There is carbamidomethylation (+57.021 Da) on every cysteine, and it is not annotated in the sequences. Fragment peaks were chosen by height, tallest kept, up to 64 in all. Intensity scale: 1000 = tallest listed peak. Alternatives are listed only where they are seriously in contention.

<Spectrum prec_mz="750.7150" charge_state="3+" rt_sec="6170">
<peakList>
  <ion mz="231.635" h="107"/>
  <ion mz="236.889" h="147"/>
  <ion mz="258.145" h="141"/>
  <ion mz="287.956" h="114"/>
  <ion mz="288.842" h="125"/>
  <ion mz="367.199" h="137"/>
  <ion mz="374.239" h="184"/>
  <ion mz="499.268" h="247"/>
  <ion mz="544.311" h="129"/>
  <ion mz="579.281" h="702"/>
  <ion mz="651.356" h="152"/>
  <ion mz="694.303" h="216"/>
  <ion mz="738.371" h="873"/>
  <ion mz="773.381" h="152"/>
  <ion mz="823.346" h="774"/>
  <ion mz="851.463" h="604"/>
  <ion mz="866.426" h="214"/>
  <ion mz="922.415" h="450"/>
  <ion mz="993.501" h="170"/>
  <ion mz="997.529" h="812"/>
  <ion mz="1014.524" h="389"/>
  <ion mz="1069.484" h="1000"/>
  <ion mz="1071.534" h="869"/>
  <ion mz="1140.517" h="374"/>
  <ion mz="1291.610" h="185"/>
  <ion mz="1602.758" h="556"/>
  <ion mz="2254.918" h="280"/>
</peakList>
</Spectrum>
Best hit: EAGPVKGGSTIIAFVEDPDGYK - 90%
Mods: none | Intensity explained: 47% | Backbone bonds with an ion: 8 of 21 | Observed mass: 2249.123 Da | Residues whose order the peaks leave open: E1-I11, P18-D19, G20-K22
Ions assigned:
367.199,y3
499.268,b11^2
579.281,y5
694.303,y6
823.346,y7
922.415,y8
997.529,b11
1069.484,y9
1140.517,y10
Likely also present: MKEDKNINLMEQAGLNVGYLSYNVQK (4+), giving y3 374.239, y7 851.463, y8 1014.524, b14 1602.758

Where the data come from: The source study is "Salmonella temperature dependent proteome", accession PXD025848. Source species: Salmonella enterica subsp. enterica serovar Typhimurium str. 14028S. Peptides were generated by digestion with trypsin. Measured on Q Exactive.